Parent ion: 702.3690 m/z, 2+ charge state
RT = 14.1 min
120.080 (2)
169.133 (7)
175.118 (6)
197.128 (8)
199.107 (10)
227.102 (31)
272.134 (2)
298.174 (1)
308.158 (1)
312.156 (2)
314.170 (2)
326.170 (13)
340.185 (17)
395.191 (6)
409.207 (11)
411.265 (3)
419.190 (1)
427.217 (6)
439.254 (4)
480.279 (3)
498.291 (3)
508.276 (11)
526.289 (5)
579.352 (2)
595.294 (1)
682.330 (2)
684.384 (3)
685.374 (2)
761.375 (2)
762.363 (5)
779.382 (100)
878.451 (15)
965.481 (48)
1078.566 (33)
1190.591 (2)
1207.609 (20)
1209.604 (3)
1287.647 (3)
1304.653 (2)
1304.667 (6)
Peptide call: VPELSVPSFSWR (high)
Mods: none | Mass error: -0.7 ppm | Explained intensity: 88% | Stretches of unproven order: F9-W11
Fragment assignments: {"175.118": "y1", "595.294": "y4", "682.330": "y5", "779.382": "y6", "878.451": "y7", "965.481": "y8", "1078.566": "y9", "1207.609": "y10", "1304.667": "y11", "197.128": "b2", "326.170": "b3", "439.254": "b4", "526.289": "b5", "761.375": "y6-H2O", "1190.591": "y10-NH3", "308.158": "b3-H2O", "508.276": "b5-H2O", "169.133": "a2", "298.174": "a3", "498.291": "a5", "199.107": "internal PE-CO", "227.102": "internal PE", "340.185": "internal PEL", "419.190": "internal PSFS", "427.217": "internal PELS", "120.080": "imm(F)"}

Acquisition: The sample: material: cells. Protein cleavage by trypsin. Acquired on Orbitrap Fusion Lumos.